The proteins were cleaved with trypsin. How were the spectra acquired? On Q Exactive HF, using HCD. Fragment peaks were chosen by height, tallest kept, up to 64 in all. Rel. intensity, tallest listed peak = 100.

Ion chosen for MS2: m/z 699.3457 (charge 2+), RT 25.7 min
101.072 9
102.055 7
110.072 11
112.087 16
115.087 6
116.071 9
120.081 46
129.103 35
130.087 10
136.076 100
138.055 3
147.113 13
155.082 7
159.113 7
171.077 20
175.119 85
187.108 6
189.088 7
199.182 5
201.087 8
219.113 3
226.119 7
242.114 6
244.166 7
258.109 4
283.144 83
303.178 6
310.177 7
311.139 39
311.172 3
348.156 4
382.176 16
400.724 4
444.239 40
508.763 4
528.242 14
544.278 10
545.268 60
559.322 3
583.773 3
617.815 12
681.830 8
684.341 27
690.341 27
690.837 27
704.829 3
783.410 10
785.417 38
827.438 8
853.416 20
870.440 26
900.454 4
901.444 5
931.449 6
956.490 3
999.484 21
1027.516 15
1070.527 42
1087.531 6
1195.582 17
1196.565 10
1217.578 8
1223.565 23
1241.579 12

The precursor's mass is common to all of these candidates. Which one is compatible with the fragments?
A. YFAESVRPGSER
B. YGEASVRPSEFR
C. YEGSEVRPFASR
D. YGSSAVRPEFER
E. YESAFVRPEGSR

YFAESVRPGSER, candidate A. Count the b and y ions that match: 11 for A, 3 for B, 3 for C, 3 for D and 6 for E.

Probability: 0.99
Interpreted peaks:
y1+ 175.119
y5+ 545.268
y7++ 400.724
y8++ 444.239
y9++ 508.763
y10++ 544.278
y11++ 617.815
b2+ 311.139
b3+ 382.176
b7+ 853.416
b11+ 1223.565
y5-NH3+ 528.242
y6-NH3+ 684.341
y7-NH3+ 783.410
y8-NH3+ 870.440
y9-NH3+ 999.484
y10-NH3+ 1070.527
y11-NH3+ 1217.578
a2+ 283.144
a11+ 1195.582
precursor-H2O++ 690.341
precursor-NH3++ 690.837
int. PG 155.082
int. SV-CO 159.113
int. SV 187.108
int. AE 201.087
int. FA 219.113
int. PGS 242.114
int. FAE 348.156
imm. E 102.055
imm. R-NH3 112.087
imm. F 120.081
imm. Y 136.076